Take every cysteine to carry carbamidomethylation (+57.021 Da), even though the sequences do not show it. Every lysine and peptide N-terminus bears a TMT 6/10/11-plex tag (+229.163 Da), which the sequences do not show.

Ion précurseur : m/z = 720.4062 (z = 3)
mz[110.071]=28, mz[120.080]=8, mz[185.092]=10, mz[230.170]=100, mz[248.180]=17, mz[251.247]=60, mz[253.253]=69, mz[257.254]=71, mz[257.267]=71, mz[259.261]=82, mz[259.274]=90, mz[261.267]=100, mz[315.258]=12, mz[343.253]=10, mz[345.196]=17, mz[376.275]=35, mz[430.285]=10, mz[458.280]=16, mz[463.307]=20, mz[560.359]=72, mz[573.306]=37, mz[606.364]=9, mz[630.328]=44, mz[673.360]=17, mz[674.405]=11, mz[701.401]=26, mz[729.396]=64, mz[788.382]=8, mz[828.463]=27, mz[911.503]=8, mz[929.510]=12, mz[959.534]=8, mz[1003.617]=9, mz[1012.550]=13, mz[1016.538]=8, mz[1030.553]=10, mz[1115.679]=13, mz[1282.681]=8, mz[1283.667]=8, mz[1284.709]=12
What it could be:
* DINGVVTTIGPSTNPSK at M+1 - fairly high, 90%
PTMs: only the fixed ones
Calculated monoisotopic mass: 2157.2047 Da
Measured neutral mass: 2158.197 Da (M+1 peak)
Order taken from the database: N3-G10, P11-T13
Assigned peaks:
intact tag 230.17
y3 560.36
y1 376.28
y2 463.31
b1 345.20
b2 458.28
b8-NH3 1012.55
y4 674.41
a2 430.29
b7-NH3 911.50
y7 959.53

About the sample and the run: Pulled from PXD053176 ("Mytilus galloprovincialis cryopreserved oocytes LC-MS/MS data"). The sample material stems from Mytilus galloprovincialis. Conditions of this sample: material: oocytes; multiplexed conditions: seawater control, DMSO 1.5 M, ethylene glycol 1.5 M, each cryoprotectant with flash freezing or monitored slow freezing; fraction: 5. Protease: trypsin. The instrument in this experiment was LTQ Orbitrap Elite.